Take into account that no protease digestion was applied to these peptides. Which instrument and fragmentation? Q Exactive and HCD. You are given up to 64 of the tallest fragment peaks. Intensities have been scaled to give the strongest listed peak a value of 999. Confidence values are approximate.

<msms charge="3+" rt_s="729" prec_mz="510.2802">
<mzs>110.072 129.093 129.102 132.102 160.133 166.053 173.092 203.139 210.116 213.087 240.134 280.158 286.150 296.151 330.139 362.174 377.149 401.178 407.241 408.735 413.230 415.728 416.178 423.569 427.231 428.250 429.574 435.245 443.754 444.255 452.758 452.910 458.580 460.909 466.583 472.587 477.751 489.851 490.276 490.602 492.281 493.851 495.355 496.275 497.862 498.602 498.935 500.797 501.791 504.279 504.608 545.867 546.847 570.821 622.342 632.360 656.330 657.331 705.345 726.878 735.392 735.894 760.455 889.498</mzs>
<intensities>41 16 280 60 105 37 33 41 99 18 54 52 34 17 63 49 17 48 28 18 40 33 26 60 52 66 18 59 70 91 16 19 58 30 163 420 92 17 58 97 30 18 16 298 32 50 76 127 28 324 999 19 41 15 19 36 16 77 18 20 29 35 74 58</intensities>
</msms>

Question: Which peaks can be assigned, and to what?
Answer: 132.102 [y1 +L]; 415.728 [y6 2+]; 622.342 [y9 2+ +KRE]; 286.150 [b2 +RE]; 428.250 [b6 2+]; 570.821 [b8 2+ +ER]; 656.330 [y5-H2O]; 504.279 [parent-H2O 3+]; 504.608 [parent-NH3 3+]

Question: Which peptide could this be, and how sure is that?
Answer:
  REKRERERQEL	good, 95%